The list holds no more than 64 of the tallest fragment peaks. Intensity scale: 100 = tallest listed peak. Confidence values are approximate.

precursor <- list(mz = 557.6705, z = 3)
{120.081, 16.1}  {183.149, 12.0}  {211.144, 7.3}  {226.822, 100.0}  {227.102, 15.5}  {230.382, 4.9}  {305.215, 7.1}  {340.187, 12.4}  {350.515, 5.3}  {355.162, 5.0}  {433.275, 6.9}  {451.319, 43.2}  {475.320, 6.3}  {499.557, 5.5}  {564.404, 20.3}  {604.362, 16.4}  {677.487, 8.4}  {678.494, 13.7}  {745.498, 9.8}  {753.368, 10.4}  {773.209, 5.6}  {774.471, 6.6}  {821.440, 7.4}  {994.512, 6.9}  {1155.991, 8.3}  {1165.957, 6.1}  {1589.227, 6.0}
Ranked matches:
1. (+304.21)-AVEFQDILK(+304.21): confident
Modifications: a TMTpro tag on the N-terminus and a TMTpro tag on K9 | Formula: C65[13C]14H129N13[15N]4O21 | Monoisotopic mass: 1669.9900 Da | Mass error: -0.2 ppm | Explained intensity: 33% | Precursor neutral mass: 1669.990 Da
Identified fragments:
451.319 → y1
564.404 → y2
677.487 → y3
475.320 → b2
604.362 → b3
994.512 → b6
120.081 → imm(F)
305.215 → whole tag

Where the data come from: Enzyme used for proteolysis: trypsin. MS used: Orbitrap Fusion Lumos.